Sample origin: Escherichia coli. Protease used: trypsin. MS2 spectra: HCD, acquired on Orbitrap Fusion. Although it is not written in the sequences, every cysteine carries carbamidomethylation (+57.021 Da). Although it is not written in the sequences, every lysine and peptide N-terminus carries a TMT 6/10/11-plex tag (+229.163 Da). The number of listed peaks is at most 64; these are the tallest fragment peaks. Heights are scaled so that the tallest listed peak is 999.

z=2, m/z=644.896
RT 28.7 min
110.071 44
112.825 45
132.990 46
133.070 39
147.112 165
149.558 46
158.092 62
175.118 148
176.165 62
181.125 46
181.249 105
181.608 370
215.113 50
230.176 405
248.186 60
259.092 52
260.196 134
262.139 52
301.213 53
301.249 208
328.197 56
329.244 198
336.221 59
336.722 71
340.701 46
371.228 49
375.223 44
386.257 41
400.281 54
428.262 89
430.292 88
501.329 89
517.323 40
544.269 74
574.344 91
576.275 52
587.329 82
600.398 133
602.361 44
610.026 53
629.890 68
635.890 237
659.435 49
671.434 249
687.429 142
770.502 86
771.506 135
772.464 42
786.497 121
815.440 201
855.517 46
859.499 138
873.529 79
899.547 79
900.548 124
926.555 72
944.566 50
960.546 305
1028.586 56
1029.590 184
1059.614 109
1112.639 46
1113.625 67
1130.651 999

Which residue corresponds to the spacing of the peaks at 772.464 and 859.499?
gap=87.035; residue=serine (S); residue mass=87.032

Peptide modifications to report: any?
The answer is no.

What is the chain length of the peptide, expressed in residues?
Residue count: 11.

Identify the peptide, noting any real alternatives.
VTSGIVSALGR, probability 0.99

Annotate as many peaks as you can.
175.118: y1 | 602.361: y6 | 772.464: y8 | 859.499: y9 | 960.546: y10 | 329.244: b1 | 430.292: b2 | 517.323: b3 | 574.344: b4 | 687.429: b5 | 786.497: b6 | 873.529: b7 | 944.566: b8 | 158.092: y1-17 | 215.113: y2-17 | 328.197: y3-17 | 855.517: b7-18 | 926.555: b8-18 | 301.249: a1 | 659.435: a5 | 635.890: parent-18^2 | 371.228: internal-IVSA

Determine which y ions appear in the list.
y1, y6, y8, y9 and y10.

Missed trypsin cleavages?
No site was missed.

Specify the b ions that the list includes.
b1, b2, b3, b4, b5, b6, b7 and b8.

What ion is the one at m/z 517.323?
m/z 517.323 = b3; the first 3 residues (VTS), charge 1+.